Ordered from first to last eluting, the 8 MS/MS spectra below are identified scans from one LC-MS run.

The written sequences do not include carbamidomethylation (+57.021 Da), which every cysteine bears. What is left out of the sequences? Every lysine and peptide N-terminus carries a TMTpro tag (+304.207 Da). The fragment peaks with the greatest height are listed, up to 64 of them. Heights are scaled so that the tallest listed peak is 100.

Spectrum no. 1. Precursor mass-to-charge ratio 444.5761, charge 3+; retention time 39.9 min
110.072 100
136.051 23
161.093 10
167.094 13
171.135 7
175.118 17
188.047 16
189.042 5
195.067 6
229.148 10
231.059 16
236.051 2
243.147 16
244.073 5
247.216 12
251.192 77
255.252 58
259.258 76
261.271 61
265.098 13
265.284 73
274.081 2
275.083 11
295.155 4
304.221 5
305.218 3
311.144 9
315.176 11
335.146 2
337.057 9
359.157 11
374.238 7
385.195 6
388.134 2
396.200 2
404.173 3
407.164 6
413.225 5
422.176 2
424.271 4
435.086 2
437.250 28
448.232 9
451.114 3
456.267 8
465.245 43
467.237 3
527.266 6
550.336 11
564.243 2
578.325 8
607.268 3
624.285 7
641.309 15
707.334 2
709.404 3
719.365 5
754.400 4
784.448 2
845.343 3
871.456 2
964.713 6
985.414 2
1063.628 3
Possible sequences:
  CIINNTHR, 99%
Theoretical neutral mass: 1330.7100 Da
Cleavages seen: 6 of 7
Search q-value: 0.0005
Order taken from the database: T6-H7
Annotated peaks: 175.118 (y1), 413.225 (y3), 527.266 (y4), 641.309 (y5), 754.400 (y6), 465.245 (b1), 578.325 (b2), 295.155 (y2-NH3), 396.200 (y3-NH3), 624.285 (y5-NH3), 437.250 (a1), 550.336 (a2), 110.072 (H immonium)

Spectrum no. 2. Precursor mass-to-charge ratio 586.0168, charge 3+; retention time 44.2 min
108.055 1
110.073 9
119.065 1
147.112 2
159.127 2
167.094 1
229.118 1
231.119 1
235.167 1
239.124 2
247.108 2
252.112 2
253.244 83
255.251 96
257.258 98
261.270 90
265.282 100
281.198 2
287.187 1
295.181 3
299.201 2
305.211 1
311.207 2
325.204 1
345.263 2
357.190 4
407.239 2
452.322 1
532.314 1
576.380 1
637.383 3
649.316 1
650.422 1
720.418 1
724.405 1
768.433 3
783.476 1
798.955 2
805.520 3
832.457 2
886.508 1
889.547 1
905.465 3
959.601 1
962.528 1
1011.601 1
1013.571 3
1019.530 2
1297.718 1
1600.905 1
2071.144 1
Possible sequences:
  KNHMEGK, 90%
Theoretical neutral mass: 1755.0283 Da
Cleavages seen: 3 of 6
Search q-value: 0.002
Order taken from the database: N2-H3, E5-K7
Annotated peaks: 637.383 (y3), 768.433 (y4), 1019.530 (y6), 110.073 (H immonium)

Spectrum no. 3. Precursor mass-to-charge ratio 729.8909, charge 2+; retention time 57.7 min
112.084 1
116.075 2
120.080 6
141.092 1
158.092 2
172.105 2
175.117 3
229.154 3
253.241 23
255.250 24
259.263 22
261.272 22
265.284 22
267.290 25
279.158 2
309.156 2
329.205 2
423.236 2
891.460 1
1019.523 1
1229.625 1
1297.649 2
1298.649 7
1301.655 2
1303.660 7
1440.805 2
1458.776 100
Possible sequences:
  GGGGPGGFQPAPR, 90%
Theoretical neutral mass: 1457.7700 Da
Cleavages seen: 3 of 12
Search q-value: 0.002
Protein: Purine rich element binding protein B (A0A8C2L9N9)
Order taken from the database: G1-F8, P10-P12
Annotated peaks: 175.117 (y1), 891.460 (b8), 1019.523 (b9), 158.092 (y1-NH3), 423.236 (y4-NH3), 1458.776 (precursor), 120.080 (F immonium)

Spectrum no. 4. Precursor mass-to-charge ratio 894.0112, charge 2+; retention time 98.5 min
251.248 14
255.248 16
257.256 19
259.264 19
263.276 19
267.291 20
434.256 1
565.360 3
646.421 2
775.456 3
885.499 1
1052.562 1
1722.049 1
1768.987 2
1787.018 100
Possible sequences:
  EVLEYNAVGGK, 90%
Theoretical neutral mass: 1786.0122 Da
Cleavages seen: 5 of 10
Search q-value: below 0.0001
Order taken from the database: V2-L3, Y5-N6, A7-V8, G9-K11
Annotated peaks: 565.360 (y3), 434.256 (b1), 646.421 (b3), 775.456 (b4), 1052.562 (b6), 885.499 (precursor-NH3++), 1787.018 (precursor)

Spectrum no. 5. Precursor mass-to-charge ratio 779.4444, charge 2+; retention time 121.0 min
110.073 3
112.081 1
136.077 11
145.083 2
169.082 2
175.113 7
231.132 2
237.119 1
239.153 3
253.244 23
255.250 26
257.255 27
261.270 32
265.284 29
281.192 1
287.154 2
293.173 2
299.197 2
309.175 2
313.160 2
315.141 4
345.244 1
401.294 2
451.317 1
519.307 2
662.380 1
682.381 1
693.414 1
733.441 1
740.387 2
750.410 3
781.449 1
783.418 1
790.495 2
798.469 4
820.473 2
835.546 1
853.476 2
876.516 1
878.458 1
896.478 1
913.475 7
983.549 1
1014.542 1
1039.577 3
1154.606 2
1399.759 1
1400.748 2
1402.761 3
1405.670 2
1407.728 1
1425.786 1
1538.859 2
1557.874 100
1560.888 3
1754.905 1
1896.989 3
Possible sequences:
  VDYTLSSSLLR, 90%
Theoretical neutral mass: 1556.8735 Da
Cleavages seen: 7 of 10
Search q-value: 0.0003
Order taken from the database: L9-R11
Annotated peaks: 401.294 (y3), 662.380 (y6), 876.516 (y8), 1039.577 (y9), 1154.606 (y10), 519.307 (b2), 682.381 (b3), 783.418 (b4), 983.549 (b6), 1557.874 (precursor), 136.077 (Y immonium)
Probable co-eluting peptide: FSNSIPQPHTGNVAAAIPSEPELK, charge 4, m/z 778.93; its peaks: 451.317 (y1), 740.387 (b4), 790.495 (y4), 853.476 (b5), 1754.905 (b14), 1896.989 (b16)

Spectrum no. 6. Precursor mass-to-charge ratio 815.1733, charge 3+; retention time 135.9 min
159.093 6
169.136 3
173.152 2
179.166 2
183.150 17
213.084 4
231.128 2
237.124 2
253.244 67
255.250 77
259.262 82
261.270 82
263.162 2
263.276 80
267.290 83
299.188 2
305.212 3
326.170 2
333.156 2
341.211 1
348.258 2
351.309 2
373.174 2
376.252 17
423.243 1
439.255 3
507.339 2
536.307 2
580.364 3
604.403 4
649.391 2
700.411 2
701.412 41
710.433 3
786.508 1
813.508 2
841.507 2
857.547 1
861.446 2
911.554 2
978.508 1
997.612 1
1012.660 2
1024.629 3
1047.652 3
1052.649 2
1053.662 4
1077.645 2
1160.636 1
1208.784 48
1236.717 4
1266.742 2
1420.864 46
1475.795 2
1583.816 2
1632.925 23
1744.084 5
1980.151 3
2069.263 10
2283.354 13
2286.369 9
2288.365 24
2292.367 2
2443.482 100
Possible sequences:
  APLNIPIPDPVKEK, 90%
Theoretical neutral mass: 2442.5032 Da
Cleavages seen: 7 of 13
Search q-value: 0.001
Protein: Proteasome activator complex subunit 1 (H671_21714, A0A061HTJ5)
Order taken from the database: P2-N4, P6-I7, P8-D9, P10-V11, E13-K14
Annotated peaks: 580.364 (y2), 1012.660 (y3), 1208.784 (y5), 1420.864 (y7), 1744.084 (y10), 376.252 (b1), 813.508 (b5), 348.258 (a1), 305.212 (cleaved tag)

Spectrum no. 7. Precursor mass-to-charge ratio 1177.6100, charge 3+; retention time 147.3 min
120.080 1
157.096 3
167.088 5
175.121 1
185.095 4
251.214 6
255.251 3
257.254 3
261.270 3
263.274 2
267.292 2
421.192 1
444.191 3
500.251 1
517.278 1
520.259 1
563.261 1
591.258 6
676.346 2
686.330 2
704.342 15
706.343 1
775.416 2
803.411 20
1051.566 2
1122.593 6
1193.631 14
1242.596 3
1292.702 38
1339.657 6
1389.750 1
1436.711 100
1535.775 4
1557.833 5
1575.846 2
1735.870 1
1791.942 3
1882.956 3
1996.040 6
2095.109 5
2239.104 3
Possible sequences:
  VLSGSSSEAAVPSVCFLVPPPNQEAQEAVTR, 90%
Theoretical neutral mass: 3529.8047 Da
Cleavages seen: 13 of 30
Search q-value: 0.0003
Protein: Plectin (LOC113834516, A0A8C2MMF7)
Order taken from the database: V1-E8, S13-V14, P21-T30
Annotated peaks: 175.121 (y1), 1242.596 (y11), 1339.657 (y12), 1436.711 (y13), 1535.775 (y14), 2239.104 (y20), 1051.566 (b8), 1122.593 (b9), 1193.631 (b10), 1292.702 (b11), 1389.750 (b12), 1575.846 (b14), 1735.870 (b15), 1882.956 (b16), 1996.040 (b17), 2095.109 (b18), 1557.833 (b14-H2O), 421.192 (internal CFL), 444.191 (internal PSVC), 520.259 (internal VCFL), 591.258 (internal PSVCF), 704.342 (internal PSVCFL), 120.080 (F immonium)

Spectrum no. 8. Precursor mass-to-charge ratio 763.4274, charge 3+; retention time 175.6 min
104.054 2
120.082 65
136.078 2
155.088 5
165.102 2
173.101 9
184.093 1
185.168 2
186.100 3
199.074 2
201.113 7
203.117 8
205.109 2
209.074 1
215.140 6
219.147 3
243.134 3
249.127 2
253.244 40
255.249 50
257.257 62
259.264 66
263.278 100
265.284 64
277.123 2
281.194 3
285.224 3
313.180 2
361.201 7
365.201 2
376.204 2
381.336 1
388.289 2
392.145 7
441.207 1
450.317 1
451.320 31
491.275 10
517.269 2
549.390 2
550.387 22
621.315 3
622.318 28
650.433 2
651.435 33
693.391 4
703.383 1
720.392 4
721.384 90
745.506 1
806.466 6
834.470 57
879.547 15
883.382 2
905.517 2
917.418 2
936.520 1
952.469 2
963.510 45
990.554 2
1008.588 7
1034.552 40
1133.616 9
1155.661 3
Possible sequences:
  ADMVIEAVFEDLTVK, 99%
Theoretical neutral mass: 2287.2631 Da
Cleavages seen: 12 of 14
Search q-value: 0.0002
Protein: Trifunctional enzyme subunit alpha, mitochondrial (Hadha, G3GXQ3)
Order taken from the database: A1-D2, D11-L12
Annotated peaks: 451.320 (y1), 550.387 (y2), 651.435 (y3), 879.547 (y5), 1008.588 (y6), 1155.661 (y7), 491.275 (b2), 622.318 (b3), 721.384 (b4), 834.470 (b5), 963.510 (b6), 1034.552 (b7), 1133.616 (b8), 703.383 (b4-H2O), 693.391 (a4), 215.140 (internal LT), 243.134 (internal IE), 392.145 (internal FED), 104.054 (M immonium), 120.082 (F immonium)

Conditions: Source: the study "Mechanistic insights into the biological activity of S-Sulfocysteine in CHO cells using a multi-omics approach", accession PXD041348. Material from Cricetulus griseus was analysed. Sample conditions: run type: fraction series; strain: CHO-K1 GS; material: cells; extract: tryptic peptides, high pH reversed-phase fraction; fraction: fraction 3. Peptides were generated by digestion with trypsin. Recorded on timsTOF Pro.